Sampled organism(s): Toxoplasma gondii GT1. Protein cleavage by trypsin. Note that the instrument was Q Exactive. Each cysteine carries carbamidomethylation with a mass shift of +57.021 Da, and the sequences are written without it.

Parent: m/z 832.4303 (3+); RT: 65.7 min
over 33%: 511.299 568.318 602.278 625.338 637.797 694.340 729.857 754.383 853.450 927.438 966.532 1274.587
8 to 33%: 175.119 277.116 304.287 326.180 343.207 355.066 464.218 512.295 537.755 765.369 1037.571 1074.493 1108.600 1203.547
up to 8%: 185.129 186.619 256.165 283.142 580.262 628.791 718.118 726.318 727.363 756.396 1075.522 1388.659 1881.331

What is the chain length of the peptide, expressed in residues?
Peptide length = 25 residues.

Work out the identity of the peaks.
175.119 [y1]; 185.129 [int(AL)]; 256.165 [int(ALA)]; 277.116 [int(FE)]; 283.142 [int(GGPA)]; 326.180 [y3-NH3]; 343.207 [y3]; 511.299 [y5]; 568.318 [y6]; 625.338 [y7]; 727.363 [b7]; 754.383 [y8]; 853.450 [y9]; 927.438 [b9]; 966.532 [y10]; 1037.571 [y11]; 1108.600 [y12]; 1203.547 [b11]; 1274.587 [b12]

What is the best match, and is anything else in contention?
LPDTTAQEAFEALAALVEGGPAPAR [strong]; else PLDTTAQEAFEALAALVEGGPAPAR [very weak]
These differ by one swap of neighbours.